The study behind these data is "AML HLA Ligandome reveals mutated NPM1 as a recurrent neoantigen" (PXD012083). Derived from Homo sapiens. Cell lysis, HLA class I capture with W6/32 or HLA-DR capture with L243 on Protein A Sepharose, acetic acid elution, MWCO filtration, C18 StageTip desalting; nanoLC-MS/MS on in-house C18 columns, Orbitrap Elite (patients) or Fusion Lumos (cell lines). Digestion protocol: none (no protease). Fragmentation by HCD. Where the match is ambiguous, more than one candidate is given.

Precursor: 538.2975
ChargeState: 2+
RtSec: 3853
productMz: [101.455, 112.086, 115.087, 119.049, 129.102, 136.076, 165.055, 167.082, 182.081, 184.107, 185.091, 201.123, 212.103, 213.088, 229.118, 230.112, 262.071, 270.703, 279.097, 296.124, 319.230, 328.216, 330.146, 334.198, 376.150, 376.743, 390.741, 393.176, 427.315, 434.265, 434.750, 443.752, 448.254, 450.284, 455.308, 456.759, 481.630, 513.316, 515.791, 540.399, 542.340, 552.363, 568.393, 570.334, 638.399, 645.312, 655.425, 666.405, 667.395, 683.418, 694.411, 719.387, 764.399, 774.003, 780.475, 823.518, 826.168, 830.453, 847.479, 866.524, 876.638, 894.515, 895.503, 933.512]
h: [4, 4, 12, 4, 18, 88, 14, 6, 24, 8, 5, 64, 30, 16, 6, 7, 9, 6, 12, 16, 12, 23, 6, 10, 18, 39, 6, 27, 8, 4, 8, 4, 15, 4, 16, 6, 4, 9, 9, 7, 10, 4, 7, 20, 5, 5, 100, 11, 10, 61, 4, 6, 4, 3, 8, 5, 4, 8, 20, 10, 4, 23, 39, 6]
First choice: DIKRGIPNY (firm)
Modifications: none; Molecular formula: C48H78N14O14; Precursor error: -1.6 ppm; Explained intensity: 62%; Cleavages seen: 7 of 8; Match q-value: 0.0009; Protein: Ubiquitin recognition factor in ER-associated degradation protein 1 (UFD1, Q92890); Position in protein: 253-261; Precursor neutral mass: 1074.580 Da
Annotated peaks: y1 182.081; y2 296.124; y3 393.176; y6 719.387; y7 847.479; b2 229.118; b4 513.316; b5 570.334; b6 683.418; b7 780.475; b7++ 390.741; b8 894.515; y2-NH3 279.097; y3-NH3 376.150; y7-NH3 830.453; a2 201.123; a5 542.340; a6 655.425; a8 866.524; internal PN-CO 184.107; internal PN 212.103; internal IKRG 455.308; R-NH3 immonium 112.086; Y immonium 136.076